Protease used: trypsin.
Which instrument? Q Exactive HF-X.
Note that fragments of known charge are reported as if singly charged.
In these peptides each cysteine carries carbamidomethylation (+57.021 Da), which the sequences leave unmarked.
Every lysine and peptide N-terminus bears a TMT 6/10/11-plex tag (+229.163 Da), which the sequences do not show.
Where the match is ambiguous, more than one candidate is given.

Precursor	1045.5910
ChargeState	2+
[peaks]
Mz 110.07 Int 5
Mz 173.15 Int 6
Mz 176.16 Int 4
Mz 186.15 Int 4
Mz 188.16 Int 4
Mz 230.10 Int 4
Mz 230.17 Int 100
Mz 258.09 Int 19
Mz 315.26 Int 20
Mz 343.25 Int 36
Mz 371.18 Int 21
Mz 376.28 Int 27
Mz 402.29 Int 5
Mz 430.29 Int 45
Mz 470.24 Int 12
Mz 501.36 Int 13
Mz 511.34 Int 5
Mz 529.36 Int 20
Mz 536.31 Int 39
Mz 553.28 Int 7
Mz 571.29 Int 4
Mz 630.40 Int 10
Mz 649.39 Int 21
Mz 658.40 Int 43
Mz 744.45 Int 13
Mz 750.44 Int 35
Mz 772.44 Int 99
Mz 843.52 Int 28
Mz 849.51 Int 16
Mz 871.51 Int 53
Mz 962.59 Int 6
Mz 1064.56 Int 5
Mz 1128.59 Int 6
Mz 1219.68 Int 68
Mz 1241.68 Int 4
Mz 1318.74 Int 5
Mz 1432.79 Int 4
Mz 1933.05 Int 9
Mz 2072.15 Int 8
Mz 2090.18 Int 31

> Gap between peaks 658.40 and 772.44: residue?
Gap 114.04: asparagine (N), residue mass 114.04.

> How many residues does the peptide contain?
Peptide length = 14 residues.

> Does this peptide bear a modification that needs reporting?
No modifications to list.

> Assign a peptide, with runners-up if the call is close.
LSVENVPCIVTLCK
P(correct): 99%
Next best: none

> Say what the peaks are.
m/z 230.10: int PC-CO
m/z 230.17: whole tag
m/z 258.09: int PC
m/z 315.26: a1
m/z 343.25: b1
m/z 371.18: int PCI
m/z 376.28: y1
m/z 402.29: a2
m/z 430.29: b2
m/z 470.24: int VPCI
m/z 501.36: a3
m/z 511.34: b3-H2O
m/z 529.36: b3
m/z 536.31: y2
m/z 571.29: int PCIVT
m/z 630.40: a4
m/z 649.39: y3
m/z 658.40: b4
m/z 744.45: a5
m/z 750.44: y4
m/z 772.44: b5
m/z 843.52: a6
m/z 849.51: y5
m/z 871.51: b6
m/z 962.59: y6
m/z 1128.59: b8
m/z 1219.68: y8
m/z 1241.68: b9
m/z 1318.74: y9
m/z 1432.79: y10
m/z 2090.18: precursor